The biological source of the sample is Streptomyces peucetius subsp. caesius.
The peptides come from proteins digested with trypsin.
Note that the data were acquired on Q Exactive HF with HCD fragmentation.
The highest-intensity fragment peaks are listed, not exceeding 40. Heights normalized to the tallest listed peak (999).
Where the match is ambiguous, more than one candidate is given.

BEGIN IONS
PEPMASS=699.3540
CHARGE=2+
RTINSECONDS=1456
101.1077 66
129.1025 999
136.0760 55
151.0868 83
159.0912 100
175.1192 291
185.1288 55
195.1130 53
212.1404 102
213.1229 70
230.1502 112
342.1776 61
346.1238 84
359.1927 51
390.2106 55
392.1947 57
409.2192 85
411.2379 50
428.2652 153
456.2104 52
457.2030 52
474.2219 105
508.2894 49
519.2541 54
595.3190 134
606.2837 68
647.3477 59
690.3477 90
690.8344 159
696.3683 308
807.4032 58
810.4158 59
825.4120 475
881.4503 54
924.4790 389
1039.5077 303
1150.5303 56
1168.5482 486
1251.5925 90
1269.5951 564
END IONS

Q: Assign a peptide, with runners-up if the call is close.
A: KTEDVETSVYAR (confidence 99%)

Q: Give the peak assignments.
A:
m/z 101.1077: a1
m/z 136.0760: Imm-Y
m/z 175.1192: y1
m/z 212.1404: b2-H2O
m/z 213.1229: b2-NH3
m/z 230.1502: b2
m/z 346.1238: internal TED
m/z 359.1927: b3
m/z 392.1947: y3-NH3
m/z 409.2192: y3
m/z 456.2104: b4-H2O
m/z 474.2219: b4
m/z 508.2894: y4
m/z 595.3190: y5
m/z 690.3477: p-H2O²⁺
m/z 690.8344: p-NH3²⁺
m/z 696.3683: y6
m/z 807.4032: y7-H2O
m/z 825.4120: y7
m/z 924.4790: y8
m/z 1039.5077: y9
m/z 1150.5303: y10-H2O
m/z 1168.5482: y10
m/z 1251.5925: y11-H2O
m/z 1269.5951: y11
Further peaks fit a co-eluting peptide: WGGTDAYKESQR, 2+, precursor 699.33. Ions: y3 390.2106, y4 519.2541, y5 647.3477, y6 810.4158, y7 881.4503